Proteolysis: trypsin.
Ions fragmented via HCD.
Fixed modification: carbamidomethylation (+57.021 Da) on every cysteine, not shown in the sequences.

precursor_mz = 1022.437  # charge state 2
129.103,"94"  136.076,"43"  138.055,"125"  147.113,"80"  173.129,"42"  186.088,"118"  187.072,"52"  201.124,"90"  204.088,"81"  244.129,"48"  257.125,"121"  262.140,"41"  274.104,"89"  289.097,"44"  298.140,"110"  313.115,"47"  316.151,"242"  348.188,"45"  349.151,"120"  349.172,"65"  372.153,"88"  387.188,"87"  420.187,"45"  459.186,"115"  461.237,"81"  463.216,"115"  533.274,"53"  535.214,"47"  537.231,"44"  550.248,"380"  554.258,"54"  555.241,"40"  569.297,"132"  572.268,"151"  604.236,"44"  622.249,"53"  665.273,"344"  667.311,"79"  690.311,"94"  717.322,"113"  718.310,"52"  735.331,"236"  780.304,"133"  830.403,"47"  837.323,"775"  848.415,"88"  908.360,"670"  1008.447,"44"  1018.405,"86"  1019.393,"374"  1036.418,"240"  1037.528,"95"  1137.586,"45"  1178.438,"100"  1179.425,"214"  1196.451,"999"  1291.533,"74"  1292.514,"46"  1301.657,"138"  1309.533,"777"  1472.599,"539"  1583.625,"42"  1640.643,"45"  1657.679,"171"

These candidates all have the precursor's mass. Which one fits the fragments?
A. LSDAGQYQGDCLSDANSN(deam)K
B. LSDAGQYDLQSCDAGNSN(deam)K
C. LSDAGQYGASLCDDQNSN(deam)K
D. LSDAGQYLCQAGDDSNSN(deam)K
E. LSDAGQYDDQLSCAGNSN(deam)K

Choice D (LSDAGQYLCQAGDDSNSN(deam)K). Compare the matched b and y ions: 12 for A, 12 for B, 12 for C, 21 for D and 12 for E.

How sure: high
Competing matches: LSDAGQYLCQAGDDSN(deam)SNK (very low)
Fragment ions, assuming the first: {"y1-H2O": 129.103, "Imm-Y": 136.076, "y1": 147.113, "a2": 173.129, "internal-GQ": 186.088, "internal-DA": 187.072, "b2": 201.124, "y2-H2O": 244.129, "internal-AGQ": 257.125, "y2": 262.140, "internal-SDA": 274.104, "internal-CQ": 289.097, "b3-H2O": 298.140, "b3": 316.151, "internal-GQY": 349.151, "y3": 349.172, "internal-DAGQ": 372.153, "b4": 387.188, "internal-AGQY": 420.187, "y4": 463.216, "y5": 550.248, "b6-H2O": 554.258, "b6-NH3": 555.241, "b6": 572.268, "y6": 665.273, "b7-H2O": 717.322, "b7-NH3": 718.310, "b7": 735.331, "y7": 780.304, "b8-H2O": 830.403, "y8": 837.323, "b8": 848.415, "y9": 908.360, "b9": 1008.447, "y10-H2O": 1018.405, "y10-NH3": 1019.393, "y10": 1036.418, "y11-H2O": 1178.438, "y11-NH3": 1179.425, "y11": 1196.451, "y12-H2O": 1291.533, "y12-NH3": 1292.514, "y12": 1309.533, "y13": 1472.599, "y14-NH3": 1583.625, "y15-NH3": 1640.643, "y15": 1657.679}